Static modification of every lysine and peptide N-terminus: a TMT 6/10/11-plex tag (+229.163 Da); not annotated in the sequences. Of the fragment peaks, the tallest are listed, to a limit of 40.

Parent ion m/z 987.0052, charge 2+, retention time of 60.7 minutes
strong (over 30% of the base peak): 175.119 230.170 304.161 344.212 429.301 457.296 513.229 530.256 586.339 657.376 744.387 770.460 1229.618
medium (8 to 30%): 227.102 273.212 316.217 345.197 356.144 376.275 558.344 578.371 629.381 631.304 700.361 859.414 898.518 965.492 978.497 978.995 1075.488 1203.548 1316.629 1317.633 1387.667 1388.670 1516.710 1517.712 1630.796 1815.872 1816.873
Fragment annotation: y1 175.119, y2 304.161, y4 530.256, y5 631.304, y6 744.387, y7 859.414, y9 1075.488, y10 1203.548, y11 1316.629, y12 1387.667, y13 1516.710, b1 344.212, b2 457.296, b3 586.339, b4 657.376, b5 770.460, b6 898.518, b9 1229.618, y4-NH3 513.229, a1 316.217, a2 429.301, a3 558.344, a4 629.381, precursor-NH3²⁺ 978.497, internal PE 227.102, internal PEE 356.144, intact tag 230.170, precursor-NH3²⁺ 13C 978.995, y11 13C 1317.633, y12 13C 1388.670, y13 13C 1517.712
ID: NIEALQSEDLTPEER
Reliability: 99%
Elemental formula: C80[13C]4H138N21[15N]O32
Error: +0.3 ppm
Matched intensity: 90%
Bond coverage: 12 of 14
From protein: Muscle-specific protein 300 kDa (Msp300, M9MRD1)
Location: 2057-2071
Species: Drosophila melanogaster
Neutral mass: 1971.996 Da

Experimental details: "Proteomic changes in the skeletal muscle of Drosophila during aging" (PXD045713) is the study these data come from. The material is from Drosophila melanogaster. Conditions of this sample: run type: fraction series; strain: w1118; material: thorax (skeletal muscle), male; mixed conditions: age 1 week and 8 weeks; fraction: 1. Digestion enzyme: trypsin. The mass spectrometer used was Orbitrap Fusion, with HCD as the fragmentation method.